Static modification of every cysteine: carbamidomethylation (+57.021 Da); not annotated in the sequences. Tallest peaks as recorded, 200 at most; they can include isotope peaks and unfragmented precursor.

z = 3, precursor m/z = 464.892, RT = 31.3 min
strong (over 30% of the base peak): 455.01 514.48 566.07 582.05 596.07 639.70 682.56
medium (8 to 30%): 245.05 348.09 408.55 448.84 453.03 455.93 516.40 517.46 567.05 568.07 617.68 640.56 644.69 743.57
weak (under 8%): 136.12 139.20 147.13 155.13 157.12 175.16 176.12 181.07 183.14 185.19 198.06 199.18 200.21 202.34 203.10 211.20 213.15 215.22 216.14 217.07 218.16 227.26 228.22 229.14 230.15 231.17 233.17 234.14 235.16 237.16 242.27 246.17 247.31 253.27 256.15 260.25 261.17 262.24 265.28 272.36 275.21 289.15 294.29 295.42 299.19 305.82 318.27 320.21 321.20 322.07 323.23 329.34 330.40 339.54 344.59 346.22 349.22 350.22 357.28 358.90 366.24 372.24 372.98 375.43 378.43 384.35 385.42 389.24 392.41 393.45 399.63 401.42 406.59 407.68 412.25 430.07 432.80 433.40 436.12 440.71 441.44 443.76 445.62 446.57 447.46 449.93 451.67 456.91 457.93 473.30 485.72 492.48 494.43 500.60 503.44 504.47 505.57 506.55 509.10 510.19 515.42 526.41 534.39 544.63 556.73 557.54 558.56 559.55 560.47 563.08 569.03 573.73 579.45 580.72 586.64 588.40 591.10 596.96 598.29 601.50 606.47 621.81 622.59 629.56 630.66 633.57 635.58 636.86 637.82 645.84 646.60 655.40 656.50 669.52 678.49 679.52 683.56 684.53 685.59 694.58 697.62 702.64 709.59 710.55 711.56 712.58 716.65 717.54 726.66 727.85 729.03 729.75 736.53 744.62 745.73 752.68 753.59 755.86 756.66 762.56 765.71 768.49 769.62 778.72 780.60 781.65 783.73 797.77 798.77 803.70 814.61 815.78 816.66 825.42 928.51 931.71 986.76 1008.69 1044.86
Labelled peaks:
m/z 260.25: y_2 +IK
m/z 408.55: y_7^2+
m/z 457.93: y_8^2+ +V
m/z 514.48: y_9^2+ +L
m/z 596.07: y_10^2+ +Y
m/z 639.70: y_11^2+ +S
m/z 203.10: b_2 +DS
m/z 366.24: b_3 +Y
m/z 448.84: y_8-H2O^2+
m/z 348.09: b_3-H2O
m/z 175.16: a_2
Suggested sequence: DSYLVHSSDEIK
How sure: 0.99
Also possible: none
Calculated mass: 1391.6569 Da | Intensity explained: 25% | Backbone bonds with an ion: 6 of 11 | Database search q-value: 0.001 | Source protein: Thymidine kinase (tdk, Q8VVL0) | Location: 74-85 | Termini: one end was not made by the enzyme | Order not shown by the fragments: H6-E10, I11-K12

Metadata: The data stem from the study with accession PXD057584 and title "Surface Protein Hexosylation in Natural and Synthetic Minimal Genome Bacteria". The study's record names Mycoplasmoides genitalium G37 and Mycoplasma mycoides subsp. capri str. GM12. The sample: strain: JCVI-Syn3A; material: membrane-enriched cell fraction; genotype: synthetic minimal genome; medium: SP4 medium with 3 mg/mL maltose; time: stationary phase; extract: trypsin/Lys-C digest, C18 cleanup. Proteolytic enzyme: trypsin. Spectra were acquired on LTQ Orbitrap Velos Pro. The fragment scans are low resolution (about ±0.5 m/z).